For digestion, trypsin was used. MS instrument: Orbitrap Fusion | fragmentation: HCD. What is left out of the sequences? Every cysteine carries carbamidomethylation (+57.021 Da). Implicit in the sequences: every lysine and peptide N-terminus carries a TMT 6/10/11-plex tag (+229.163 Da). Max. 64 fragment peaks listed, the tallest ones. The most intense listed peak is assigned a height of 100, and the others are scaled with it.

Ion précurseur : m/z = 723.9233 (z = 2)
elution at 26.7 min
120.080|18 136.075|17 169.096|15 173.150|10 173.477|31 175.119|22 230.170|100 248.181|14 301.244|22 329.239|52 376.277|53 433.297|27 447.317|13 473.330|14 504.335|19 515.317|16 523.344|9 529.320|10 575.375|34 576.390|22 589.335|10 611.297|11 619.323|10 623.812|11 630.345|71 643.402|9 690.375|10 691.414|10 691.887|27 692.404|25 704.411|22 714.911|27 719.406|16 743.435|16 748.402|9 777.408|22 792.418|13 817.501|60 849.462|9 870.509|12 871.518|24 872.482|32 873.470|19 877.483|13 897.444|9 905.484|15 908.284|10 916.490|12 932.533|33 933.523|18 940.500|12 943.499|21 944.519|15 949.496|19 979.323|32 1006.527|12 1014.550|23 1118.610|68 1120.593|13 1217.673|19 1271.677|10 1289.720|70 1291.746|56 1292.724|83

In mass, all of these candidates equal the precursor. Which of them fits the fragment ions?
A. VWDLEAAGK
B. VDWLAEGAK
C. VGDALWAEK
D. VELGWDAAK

Option A: VWDLEAAGK. For the b and y ions, the match counts are 15 for A, 10 for B, 3 for C and 4 for D.

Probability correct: 99%
Ion assignments:
| m/z | ion |
|---|---|
| 230.170 | intact tag |
| 630.345 | b3+ |
| 1118.610 | y8+ |
| 817.501 | y6+ |
| 376.277 | y1+ |
| 329.239 | b1+ |
| 575.375 | y4+ |
| 932.533 | y7+ |
| 872.482 | b5+ |
| 433.297 | y2+ |
| 714.911 | prec-H2O++ |
| 1014.550 | b7+ |
| 704.411 | y5+ |
| 301.244 | a1+ |
| 943.499 | b6+ |
| 504.335 | y3+ |
| 515.317 | b2+ |
| 743.435 | b4+ |